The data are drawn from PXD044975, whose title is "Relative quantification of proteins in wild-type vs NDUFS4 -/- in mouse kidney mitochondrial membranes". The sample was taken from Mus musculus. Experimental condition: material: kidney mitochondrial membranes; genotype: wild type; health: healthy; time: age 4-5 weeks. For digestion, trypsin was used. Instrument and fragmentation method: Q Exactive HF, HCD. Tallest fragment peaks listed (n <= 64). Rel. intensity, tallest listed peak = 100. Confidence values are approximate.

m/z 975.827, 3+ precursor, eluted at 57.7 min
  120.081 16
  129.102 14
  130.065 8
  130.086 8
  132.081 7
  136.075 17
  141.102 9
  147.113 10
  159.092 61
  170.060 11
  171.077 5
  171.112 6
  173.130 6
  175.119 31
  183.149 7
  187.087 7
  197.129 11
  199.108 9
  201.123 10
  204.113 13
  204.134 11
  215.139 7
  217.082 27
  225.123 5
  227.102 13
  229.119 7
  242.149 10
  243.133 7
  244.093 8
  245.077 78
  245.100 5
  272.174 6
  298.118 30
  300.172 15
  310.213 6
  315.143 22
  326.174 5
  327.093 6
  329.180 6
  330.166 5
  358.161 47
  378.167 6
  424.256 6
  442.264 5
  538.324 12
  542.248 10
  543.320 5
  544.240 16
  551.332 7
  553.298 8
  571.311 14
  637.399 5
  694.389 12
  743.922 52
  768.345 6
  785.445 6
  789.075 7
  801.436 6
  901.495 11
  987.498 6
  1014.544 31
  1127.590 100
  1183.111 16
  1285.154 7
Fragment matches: {"y(1) +R": 175.119, "y(12)++": 694.389, "y(13)++ +V": 743.922, "y(14)++ +D": 801.436, "y(16)++ +SL": 901.495, "y(18)++ +PE": 1014.544, "y(20)++ +PE": 1127.590, "b(2) +DE": 245.077, "b(3) +I": 358.161, "b(4) +W": 544.240, "y(21)-NH3++": 1183.111, "a(2)": 217.082, "a(3)": 330.166, "internal SL-CO": 173.130, "internal VP": 197.129, "internal PE-CO": 199.108, "internal SL": 201.123, "internal IT": 215.139, "internal EI-H2O": 225.123, "internal PE": 227.102, "internal LD": 229.119, "internal EI": 243.133, "internal IW-CO": 272.174, "internal IW": 300.172, "internal WQ": 315.143, "internal PESLD": 542.248, "Imm-F": 120.081, "Imm-W": 159.092}
Leading candidate: DEIWQPEPESLDVPARPITSTFLER 90%
Formula: C131H201N33O43 | Calculated mass: 2924.4556 Da | Bond coverage: 10 of 24 | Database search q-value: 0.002 | Source protein: Amine oxidase [flavin-containing] B (Maob, Q8BW75) | Protein positions: 460-484 | Species: Mus musculus | Specificity: one end was not made by the enzyme | Residues the ladder does not order: D1-E2, P6-E7, P8-E9, S10-L11, P14-E24